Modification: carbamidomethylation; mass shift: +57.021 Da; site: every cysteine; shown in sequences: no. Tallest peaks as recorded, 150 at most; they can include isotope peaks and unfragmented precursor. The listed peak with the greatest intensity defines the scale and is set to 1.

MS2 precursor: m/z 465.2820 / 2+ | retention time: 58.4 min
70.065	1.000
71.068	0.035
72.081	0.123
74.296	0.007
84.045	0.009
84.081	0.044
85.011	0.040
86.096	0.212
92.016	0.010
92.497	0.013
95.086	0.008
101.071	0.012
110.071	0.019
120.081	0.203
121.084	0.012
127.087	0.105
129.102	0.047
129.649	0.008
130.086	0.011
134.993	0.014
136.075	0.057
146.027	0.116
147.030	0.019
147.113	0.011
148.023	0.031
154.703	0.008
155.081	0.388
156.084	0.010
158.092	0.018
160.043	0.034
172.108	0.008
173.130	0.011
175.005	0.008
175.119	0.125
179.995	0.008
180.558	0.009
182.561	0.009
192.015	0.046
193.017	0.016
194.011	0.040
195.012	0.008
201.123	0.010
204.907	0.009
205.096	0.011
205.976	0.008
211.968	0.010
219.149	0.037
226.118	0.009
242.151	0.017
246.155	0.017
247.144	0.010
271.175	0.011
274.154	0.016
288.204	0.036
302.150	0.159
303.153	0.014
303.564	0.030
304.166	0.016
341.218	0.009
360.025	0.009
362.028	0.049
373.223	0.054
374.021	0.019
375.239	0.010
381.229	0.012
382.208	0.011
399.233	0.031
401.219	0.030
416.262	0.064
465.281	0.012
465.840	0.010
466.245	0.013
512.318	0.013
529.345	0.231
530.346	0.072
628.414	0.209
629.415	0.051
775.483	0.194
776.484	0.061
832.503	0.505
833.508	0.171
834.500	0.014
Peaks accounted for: 70.07 is imm. P | 71.07 is imm. P 13C | 72.08 is imm. V | 84.05 is imm. Q-NH3 | 86.10 is imm. L/I | 101.07 is imm. Q | 120.08 is imm. F | 121.08 is imm. F 13C | 127.09 is a2 | 155.08 is b2 | 156.08 is b2 13C | 158.09 is y1-NH3 | 175.12 is y1 | 205.10 is int(GF) | 219.15 is int(FV-CO) | 242.15 is int(IQ) | 247.14 is int(FV) | 271.18 is y2-NH3 | 274.15 is a3 | 288.20 is y2 | 302.15 is b3 | 303.15 is b3 13C | 304.17 is int(GFV) | 341.22 is int(VIQ) | 373.22 is a4 | 399.23 is y3-NH3 | 401.22 is b4 | 416.26 is y3 | 465.28 is prec²⁺ | 512.32 is y4-NH3 | 529.35 is y4 | 530.35 is y4 13C | 628.41 is y5 | 629.42 is y5 13C | 775.48 is y6 | 776.48 is y6 13C | 832.50 is y7 | 833.51 is y7 13C
Peptide matches:
- PGFVIQLR | 0.99
PTMs: none; Elemental formula: C44H72N12O10; Monoisotopic mass: 928.5494 Da; Precursor mass error: +0.0 ppm; Explained intensity: 83%; Bonds covered: 7 of 7; Neutral mass: 928.549 Da; Residues the ladder does not order: none

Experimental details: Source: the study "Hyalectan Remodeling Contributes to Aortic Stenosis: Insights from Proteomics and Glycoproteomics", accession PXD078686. organism=Homo sapiens. Conditions of this sample: material: aortic valve leaflet; extract: 4 M guanidine hydrochloride extract (core matrisome), deglycosylated. Peptides were produced with trypsin as the protease. The measurements used Q Exactive HF as the mass spectrometer and HCD for fragmentation.